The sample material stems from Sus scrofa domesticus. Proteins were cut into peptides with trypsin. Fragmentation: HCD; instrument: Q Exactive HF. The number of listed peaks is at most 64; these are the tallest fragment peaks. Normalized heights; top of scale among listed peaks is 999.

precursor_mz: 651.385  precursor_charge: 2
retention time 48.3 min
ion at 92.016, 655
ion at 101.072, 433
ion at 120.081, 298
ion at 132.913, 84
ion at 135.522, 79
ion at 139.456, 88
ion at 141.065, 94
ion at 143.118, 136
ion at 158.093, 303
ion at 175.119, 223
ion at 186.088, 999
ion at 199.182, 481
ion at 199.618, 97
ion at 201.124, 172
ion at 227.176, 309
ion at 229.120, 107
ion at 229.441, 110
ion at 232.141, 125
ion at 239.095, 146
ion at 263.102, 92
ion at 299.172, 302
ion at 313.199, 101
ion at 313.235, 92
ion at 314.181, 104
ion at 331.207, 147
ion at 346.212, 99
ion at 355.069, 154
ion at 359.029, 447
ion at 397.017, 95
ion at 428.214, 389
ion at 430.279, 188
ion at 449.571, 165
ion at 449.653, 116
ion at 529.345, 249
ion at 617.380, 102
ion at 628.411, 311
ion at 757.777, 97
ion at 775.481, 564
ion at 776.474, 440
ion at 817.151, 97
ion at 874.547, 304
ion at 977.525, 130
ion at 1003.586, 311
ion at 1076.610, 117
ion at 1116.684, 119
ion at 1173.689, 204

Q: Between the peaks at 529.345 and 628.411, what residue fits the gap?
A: They sit 99.066 apart, and that matches valine (V) (residue mass 99.068).

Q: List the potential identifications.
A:
1. [+57.0215]-AGLEVFVVVVGR (good)

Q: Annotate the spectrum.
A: 175.119 is y1; 232.141 is y2; 331.207 is y3; 430.279 is y4; 529.345 is y5; 628.411 is y6; 775.481 is y7; 874.547 is y8; 1003.586 is y9; 1116.684 is y10; 1173.689 is y11; 186.088 is b2; 299.172 is b3; 428.214 is b4; 313.199 is y3-H2O; 314.181 is y3-NH3; 101.072 is a1; 158.093 is a2; 201.124 is int. EV-CO; 229.120 is int. EV; 346.212 is int. VFV; 120.081 is immonium F

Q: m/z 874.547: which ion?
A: m/z 874.547 = y8; the last 8 residues (VFVVVVGR), charge 1+.

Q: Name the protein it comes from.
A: Collagen alpha-1(VI) chain (A0A480QX91), residues 1086 to 1097; it is shared, with other genes numbering 6.

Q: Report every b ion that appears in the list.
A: b2, b3 and b4.

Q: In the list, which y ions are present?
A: y1, y2, y3, y4, y5, y6, y7, y8, y9, y10 and y11.